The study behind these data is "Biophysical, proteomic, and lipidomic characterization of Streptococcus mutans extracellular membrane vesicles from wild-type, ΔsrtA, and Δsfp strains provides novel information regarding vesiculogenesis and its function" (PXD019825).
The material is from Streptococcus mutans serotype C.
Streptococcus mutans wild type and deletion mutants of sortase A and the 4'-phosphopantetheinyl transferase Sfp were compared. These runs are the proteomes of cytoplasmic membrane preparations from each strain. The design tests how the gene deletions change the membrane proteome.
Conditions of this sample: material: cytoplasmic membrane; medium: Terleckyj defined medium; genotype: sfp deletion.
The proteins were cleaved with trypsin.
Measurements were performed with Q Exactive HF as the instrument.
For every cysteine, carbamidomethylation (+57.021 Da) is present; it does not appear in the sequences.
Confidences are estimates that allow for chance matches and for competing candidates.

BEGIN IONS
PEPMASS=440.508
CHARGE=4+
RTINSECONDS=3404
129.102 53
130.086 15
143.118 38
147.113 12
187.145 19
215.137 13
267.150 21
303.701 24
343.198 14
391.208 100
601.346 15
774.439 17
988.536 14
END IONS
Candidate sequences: {"RYAPIAVTIEELKQK": 0.90}
PTMs: none
Elemental formula: C80H135N21O23
Calculated mass: 1758.0040 Da
Share of listed intensity explained: 69%
Bond coverage: 4 of 14
Order not fixed by the main ion series: R1-A3, P4-I5, A6-I9, E10-Q14
Labelled peaks: 391.208 is b3; 129.102 is y1-H2O; 187.145 is int. TI-CO; 774.439 is y6; 130.086 is y1-NH3; 601.346 is b5; 215.137 is int. TI; 147.113 is y1